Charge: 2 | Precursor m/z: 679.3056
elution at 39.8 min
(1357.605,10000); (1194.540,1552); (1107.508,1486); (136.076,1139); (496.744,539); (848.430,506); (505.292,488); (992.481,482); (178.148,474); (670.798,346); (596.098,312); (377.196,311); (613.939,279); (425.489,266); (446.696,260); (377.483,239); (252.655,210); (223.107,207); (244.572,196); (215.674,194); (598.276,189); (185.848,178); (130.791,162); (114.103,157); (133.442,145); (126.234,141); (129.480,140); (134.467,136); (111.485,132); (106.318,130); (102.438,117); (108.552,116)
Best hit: YSDGSDEVKRAM, probability 0.99
Modifications: none | Molecular formula: C55H88N16O22S | Monoisotopic mass: 1356.5980 Da | Intensity explained: 80% | Backbone bonds with an ion: 6 of 11 | Protein: Protein SGT1 homolog (SUGT1, Q9Y2Z0) | Position in protein: 317-328 | Organism: Homo sapiens
Annotation:
m/z 1357.605: precursor
m/z 1194.540: y11
m/z 1107.508: y10
m/z 136.076: immonium Y
m/z 496.744: y9(2+)
m/z 848.430: y7
m/z 505.292: y4
m/z 992.481: y9
m/z 670.798: precursor-NH3(2+)
m/z 377.196: y3
m/z 223.107: a2

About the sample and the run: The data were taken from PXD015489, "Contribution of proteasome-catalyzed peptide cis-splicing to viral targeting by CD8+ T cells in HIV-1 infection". The sample was obtained from Homo sapiens. The study asks whether proteasome-catalyzed peptide cis-splicing generates HLA class I-bound HIV-1 epitopes on infected cells. HLA-I peptides were immunoprecipitated from HIV-1-infected and uninfected human cell lines (C8166 T cells and CD4.221 single HLA allele transfectants) and sequenced de novo by LC-MS/MS to find spliced viral peptides. Prep note: protease digestion skipped. The instrument was Orbitrap Fusion Lumos.